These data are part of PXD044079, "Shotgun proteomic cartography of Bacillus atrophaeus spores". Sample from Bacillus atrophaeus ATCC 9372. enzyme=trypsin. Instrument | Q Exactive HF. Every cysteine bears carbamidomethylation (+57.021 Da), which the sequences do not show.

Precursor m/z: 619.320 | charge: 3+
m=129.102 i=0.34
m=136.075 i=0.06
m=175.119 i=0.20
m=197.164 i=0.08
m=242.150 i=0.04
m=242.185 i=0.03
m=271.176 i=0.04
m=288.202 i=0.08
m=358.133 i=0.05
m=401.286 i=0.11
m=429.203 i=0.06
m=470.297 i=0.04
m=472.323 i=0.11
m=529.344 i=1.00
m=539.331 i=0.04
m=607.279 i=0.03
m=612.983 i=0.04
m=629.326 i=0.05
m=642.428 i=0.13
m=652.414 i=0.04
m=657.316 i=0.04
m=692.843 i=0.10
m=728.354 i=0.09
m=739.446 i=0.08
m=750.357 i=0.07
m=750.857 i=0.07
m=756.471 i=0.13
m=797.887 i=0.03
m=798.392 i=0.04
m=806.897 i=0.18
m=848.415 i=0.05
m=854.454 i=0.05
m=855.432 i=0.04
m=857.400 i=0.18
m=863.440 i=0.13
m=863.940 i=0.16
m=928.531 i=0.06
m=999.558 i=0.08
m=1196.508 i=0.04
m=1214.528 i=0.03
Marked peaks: [(175.119, "y1 +R"), (288.202, "y2 +L"), (401.286, "y3 +L"), (472.323, "y4 +A"), (529.344, "y5 +G"), (642.428, "y6 +I"), (756.471, "y7 +N"), (999.558, "y10 +AGD"), (242.185, "b2 +KL"), (657.316, "b5 +LD[Cation:Al]Y"), (728.354, "b6 +A"), (857.400, "b7 +E"), (429.203, "b7++"), (1214.528, "b11"), (271.176, "y2-NH3"), (739.446, "y7-NH3"), (1196.508, "b11-H2O"), (629.326, "a5"), (242.150, "internal-IGA"), (358.133, "internal-AGDN"), (136.075, "imm Y")]
Peptide call: KLLDYAEAGDNIGALLR and an aluminium ion in place of three protons (+23.958 Da), position not fixed by the fragments
Probability: 0.90
Not ruled out: none close
Source protein: Elongation factor Tu (tuf, A0ABN3ZL50)
Residues: 266-282
Species: Bacillus atrophaeus